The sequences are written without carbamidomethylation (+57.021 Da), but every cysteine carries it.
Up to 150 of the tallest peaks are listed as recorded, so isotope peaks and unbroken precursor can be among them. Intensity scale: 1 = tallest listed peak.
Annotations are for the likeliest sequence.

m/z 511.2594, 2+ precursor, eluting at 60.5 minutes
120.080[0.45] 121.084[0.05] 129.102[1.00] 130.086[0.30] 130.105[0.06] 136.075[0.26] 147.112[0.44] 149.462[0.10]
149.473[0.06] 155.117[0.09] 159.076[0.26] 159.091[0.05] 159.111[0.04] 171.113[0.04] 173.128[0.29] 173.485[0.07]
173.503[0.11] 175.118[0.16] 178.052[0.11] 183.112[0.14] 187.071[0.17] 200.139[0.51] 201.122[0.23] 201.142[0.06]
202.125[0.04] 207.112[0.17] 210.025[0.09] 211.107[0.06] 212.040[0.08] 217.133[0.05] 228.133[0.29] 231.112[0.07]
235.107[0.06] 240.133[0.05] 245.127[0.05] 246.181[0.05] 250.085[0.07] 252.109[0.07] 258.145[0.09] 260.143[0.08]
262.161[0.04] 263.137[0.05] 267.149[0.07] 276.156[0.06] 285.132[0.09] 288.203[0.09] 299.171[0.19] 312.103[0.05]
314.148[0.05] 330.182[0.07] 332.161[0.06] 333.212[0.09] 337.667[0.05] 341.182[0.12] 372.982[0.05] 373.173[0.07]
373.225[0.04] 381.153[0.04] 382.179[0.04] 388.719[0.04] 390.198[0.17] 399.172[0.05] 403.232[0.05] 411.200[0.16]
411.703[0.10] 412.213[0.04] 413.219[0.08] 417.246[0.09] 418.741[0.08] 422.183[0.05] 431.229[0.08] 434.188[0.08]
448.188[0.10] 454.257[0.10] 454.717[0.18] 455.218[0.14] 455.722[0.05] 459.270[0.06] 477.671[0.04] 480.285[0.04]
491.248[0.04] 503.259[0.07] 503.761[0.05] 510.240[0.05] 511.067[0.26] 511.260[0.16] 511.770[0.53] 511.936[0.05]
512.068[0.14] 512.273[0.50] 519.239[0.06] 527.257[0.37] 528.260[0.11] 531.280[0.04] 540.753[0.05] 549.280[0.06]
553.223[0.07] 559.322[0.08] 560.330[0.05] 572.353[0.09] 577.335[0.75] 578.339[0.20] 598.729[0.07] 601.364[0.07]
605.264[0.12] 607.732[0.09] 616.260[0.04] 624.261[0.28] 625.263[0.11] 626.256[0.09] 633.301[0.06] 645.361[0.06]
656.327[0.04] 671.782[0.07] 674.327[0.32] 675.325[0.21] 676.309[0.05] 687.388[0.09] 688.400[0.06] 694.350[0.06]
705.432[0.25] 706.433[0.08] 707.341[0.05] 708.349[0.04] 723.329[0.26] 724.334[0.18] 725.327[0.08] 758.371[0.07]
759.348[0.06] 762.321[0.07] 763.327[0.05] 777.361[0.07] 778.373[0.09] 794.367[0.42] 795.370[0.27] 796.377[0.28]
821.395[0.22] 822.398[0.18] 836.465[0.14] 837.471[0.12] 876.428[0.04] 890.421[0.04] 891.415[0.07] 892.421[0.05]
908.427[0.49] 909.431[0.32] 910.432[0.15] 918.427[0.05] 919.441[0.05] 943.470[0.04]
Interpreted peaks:
- 120.080: immonium F
- 121.084: immonium F isotope
- 129.102: y1-H2O
- 130.086: y1-NH3
- 130.105: y1-H2O isotope
- 147.112: y1
- 173.128: a2
- 183.112: b2-H2O
- 201.122: b2
- 202.125: b2 isotope
- 258.145: y2-H2O
- 276.156: y2
- 330.182: b3-H2O
- 337.667: y5++
- 373.173: y3-NH3
- 381.153: HNE internal
- 382.179: SFF internal
- 390.198: y3
- 411.200: y6++
- 411.703: y6++ isotope
- 454.717: y7++
- 455.218: y7++ isotope
- 455.722: y7++ 2nd isotope
- 511.260: parent++
- 519.239: SFFH internal
- 527.257: y4
- 528.260: y4 isotope
- 674.327: y5
- 675.325: y5 isotope
- 821.395: y6
- 822.398: y6 isotope
- 890.421: y7-H2O
- 908.427: y7
- 909.431: y7 isotope
- 910.432: y7 2nd isotope
Top candidate: ISFFHNEK
How sure: very high
Close rivals: -
Mods: none
Molecular formula: C48H68N12O13
Calculated monoisotopic mass: 1020.5029 Da
Share of listed intensity explained: 35%
Bonds covered: 7 of 7
Neutral mass: 1020.504 Da
Order taken from the database: none
Likely co-fragmented peptide: DAMKPFSVK (2+), giving b2 187.071, y2 246.181, y3 333.212, y4 480.285, y5 577.335, y6 705.432, b7 777.361, y7 836.465, b8 876.428

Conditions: The sample under study is from Mus musculus. Enzymatic digestion was performed using trypsin. Instrument and fragmentation method: Orbitrap Fusion Lumos, HCD.